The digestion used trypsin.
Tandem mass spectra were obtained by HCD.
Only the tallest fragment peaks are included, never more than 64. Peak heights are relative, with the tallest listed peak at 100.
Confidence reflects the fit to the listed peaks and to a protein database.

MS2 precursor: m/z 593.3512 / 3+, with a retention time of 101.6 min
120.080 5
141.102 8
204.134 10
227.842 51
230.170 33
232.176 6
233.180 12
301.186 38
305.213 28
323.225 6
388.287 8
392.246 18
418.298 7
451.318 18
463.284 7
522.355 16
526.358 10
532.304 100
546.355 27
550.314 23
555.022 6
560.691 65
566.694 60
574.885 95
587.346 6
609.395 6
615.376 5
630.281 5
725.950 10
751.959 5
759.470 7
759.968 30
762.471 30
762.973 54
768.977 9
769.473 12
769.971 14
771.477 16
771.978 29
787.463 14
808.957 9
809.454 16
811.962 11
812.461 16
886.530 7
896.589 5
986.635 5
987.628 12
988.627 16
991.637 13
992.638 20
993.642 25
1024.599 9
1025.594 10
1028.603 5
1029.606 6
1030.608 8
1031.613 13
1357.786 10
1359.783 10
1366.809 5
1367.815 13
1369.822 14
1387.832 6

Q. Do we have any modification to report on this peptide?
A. Yes. Reportable: a TMTpro tag on the N-terminus, phosphorylation on S3, a TMTpro tag on K6 and a TMTpro tag on K8.

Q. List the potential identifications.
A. (tmtpro)-SAS(ph)PPK(tmtpro)AK(tmtpro) (0.99)

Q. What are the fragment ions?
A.
mz,ion
305.21,tag ion
392.25,b1
451.32,y1
463.28,b2
522.36,y2
526.36,y4^2+
532.30,b3-H3PO4
560.69,precursor-H3PO4^3+
574.89,y5^2+
587.35,precursor-H2O^3+
609.40,y6-H3PO4^2+
615.38,b7-H3PO4^2+
630.28,b3

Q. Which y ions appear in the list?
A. y1, y2, y4 and y5.